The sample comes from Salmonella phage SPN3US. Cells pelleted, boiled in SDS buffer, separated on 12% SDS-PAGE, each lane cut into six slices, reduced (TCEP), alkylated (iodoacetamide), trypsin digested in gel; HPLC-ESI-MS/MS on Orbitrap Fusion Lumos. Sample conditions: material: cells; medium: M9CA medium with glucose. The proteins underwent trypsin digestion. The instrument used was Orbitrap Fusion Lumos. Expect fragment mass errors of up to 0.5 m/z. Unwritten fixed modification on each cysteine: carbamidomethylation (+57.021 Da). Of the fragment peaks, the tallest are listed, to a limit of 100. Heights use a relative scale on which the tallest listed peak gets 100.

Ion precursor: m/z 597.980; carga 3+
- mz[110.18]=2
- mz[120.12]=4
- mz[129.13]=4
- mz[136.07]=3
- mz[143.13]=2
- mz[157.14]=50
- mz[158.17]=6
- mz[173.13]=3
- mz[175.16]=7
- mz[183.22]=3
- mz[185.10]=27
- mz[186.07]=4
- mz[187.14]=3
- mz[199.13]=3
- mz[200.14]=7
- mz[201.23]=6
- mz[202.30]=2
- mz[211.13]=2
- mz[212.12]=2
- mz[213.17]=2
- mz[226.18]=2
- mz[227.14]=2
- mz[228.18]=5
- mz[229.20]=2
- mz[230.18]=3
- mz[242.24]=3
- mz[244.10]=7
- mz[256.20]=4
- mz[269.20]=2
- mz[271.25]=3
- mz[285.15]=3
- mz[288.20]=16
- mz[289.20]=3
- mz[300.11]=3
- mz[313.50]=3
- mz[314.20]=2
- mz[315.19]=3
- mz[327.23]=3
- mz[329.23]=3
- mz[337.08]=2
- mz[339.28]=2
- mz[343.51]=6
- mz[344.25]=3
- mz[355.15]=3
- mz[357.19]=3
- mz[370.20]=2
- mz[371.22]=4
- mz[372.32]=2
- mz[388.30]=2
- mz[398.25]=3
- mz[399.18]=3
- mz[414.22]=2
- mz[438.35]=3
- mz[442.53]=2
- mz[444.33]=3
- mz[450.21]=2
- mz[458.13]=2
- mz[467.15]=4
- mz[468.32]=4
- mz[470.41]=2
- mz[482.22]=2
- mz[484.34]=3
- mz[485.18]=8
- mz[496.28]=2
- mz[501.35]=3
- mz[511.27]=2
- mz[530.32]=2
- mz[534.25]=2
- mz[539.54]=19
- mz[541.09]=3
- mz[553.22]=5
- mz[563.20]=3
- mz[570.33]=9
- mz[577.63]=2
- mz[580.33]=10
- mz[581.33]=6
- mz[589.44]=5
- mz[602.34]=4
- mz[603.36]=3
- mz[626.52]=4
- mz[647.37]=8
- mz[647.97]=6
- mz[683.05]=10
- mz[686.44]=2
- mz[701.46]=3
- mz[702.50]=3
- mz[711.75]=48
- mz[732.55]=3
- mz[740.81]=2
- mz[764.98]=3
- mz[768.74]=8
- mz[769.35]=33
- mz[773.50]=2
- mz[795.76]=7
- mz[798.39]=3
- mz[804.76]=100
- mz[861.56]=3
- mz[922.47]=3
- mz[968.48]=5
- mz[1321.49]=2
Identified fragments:
m/z 136.07: imm Y
m/z 157.14: a_2 or y_1-H2O
m/z 175.16: y_1
m/z 185.10: b_2
m/z 228.18: a_3
m/z 256.20: b_3
m/z 288.20: y_2
m/z 371.22: b_4
m/z 539.54: y_8^2
m/z 647.37: y_10^2
m/z 683.05: y_11^2
m/z 686.44: y_5
m/z 711.75: y_12^2
m/z 769.35: y_13^2
m/z 804.76: y_14^2
First choice: ALADGATDYLDRLEIR (0.99)
Mods: none; Calculated monoisotopic mass: 1790.9163 Da; Explained intensity: 54%; Backbone bonds with an ion: 9 of 15; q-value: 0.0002; Measured neutral mass: 1790.918 Da; Residues whose order the peaks leave open: A1-L2, T7-D8, Y9-D11, R12-E14